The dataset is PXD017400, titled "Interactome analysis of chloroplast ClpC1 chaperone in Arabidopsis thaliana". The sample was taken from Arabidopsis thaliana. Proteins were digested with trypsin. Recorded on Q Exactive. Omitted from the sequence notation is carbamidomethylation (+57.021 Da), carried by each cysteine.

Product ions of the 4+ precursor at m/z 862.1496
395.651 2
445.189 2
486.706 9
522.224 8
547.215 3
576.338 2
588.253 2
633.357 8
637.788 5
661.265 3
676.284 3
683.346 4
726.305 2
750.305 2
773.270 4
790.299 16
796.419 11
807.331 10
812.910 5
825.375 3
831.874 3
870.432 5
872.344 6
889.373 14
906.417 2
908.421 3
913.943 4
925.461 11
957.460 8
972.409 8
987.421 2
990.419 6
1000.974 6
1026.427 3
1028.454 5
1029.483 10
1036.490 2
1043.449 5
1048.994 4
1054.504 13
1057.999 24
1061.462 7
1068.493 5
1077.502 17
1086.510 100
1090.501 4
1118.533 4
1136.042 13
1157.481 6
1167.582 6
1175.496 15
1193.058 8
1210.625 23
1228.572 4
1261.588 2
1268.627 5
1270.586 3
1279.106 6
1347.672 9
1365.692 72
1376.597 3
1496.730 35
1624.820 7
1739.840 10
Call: M(ox)VGENNEVTANVGGGSSSN(deam)KMPTLEEYGTNLTK, 0.99
Error: +0.9 ppm | Protein match: Chaperone protein ClpC1, chloroplastic (CLPC1, Q9FI56) | Observed mass: 3444.569 Da | Residues the ladder does not order: M1-N5, T29-K33
Ions assigned:
576.338  y5
633.357  y6
796.419  y7
925.461  y8
1054.504  y9
1167.582  y10
1268.627  y11
1365.692  y12
683.346  y12^2
1496.730  y13
1624.820  y14
812.910  y14^2
1739.840  y15
870.432  y15^2
913.943  y16^2
957.460  y17^2
1000.974  y18^2
1029.483  y19^2
1057.999  y20^2
1086.510  y21^2
1136.042  y22^2
1193.058  y23^2
1228.572  y24^2
1279.106  y25^2
547.215  b5
661.265  b6
790.299  b7
889.373  b8
990.419  b9
1061.462  b10
1175.496  b11
908.421  y8-NH3
1036.490  y9-H2O
1347.672  y12-H2O
1048.994  y20-H2O^2
1077.502  y21-H2O^2
1270.586  y25-NH3^2
726.305  b7-CH4SO
773.270  b7-NH3
825.375  b8-CH4SO
872.344  b8-NH3
972.409  b9-H2O
1043.449  b10-H2O
1157.481  b11-H2O